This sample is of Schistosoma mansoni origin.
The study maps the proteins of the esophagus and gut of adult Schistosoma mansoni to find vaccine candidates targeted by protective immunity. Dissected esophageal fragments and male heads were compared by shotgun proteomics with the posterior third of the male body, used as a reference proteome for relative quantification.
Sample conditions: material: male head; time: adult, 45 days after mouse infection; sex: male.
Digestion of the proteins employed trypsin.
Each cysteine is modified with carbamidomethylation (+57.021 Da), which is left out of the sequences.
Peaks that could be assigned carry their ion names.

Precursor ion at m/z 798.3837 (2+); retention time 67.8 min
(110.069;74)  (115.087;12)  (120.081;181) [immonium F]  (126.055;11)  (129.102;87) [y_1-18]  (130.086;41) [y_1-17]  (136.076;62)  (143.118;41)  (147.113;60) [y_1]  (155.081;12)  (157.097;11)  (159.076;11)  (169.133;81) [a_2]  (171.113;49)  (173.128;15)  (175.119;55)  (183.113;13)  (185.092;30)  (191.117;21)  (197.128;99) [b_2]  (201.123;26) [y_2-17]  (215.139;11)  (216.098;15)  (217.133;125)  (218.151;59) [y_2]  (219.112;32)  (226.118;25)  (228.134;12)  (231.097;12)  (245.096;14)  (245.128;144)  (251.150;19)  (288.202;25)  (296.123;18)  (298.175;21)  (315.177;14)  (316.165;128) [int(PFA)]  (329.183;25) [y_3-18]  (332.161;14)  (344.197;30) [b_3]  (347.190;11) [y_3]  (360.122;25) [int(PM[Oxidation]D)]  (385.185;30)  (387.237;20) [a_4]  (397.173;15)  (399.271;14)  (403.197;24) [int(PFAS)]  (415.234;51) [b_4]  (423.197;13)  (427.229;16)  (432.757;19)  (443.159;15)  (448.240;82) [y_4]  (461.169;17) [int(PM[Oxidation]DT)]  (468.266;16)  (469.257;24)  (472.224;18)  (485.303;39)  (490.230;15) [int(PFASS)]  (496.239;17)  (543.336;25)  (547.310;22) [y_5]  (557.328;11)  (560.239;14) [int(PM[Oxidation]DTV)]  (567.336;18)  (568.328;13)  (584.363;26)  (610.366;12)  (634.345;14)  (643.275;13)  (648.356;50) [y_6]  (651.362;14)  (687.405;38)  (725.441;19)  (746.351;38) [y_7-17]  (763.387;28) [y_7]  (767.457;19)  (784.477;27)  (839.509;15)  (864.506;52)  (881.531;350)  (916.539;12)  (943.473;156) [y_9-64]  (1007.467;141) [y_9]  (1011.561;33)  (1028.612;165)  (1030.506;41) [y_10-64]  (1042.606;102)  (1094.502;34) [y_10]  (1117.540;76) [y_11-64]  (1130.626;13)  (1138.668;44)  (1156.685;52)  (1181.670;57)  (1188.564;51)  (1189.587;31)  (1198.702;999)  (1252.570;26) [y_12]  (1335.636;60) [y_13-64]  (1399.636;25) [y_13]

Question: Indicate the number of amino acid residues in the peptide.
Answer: The peptide is 15 residues long.

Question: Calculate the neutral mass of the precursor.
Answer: Result 1594.753 Da; calc: (m/z − 1.00728) × 2.

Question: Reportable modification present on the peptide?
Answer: Yes. Present: oxidation on M8.

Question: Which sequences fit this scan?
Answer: VPFASSPM[Oxidation]DTVTEAK - very strong

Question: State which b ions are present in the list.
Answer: b2, b3 and b4.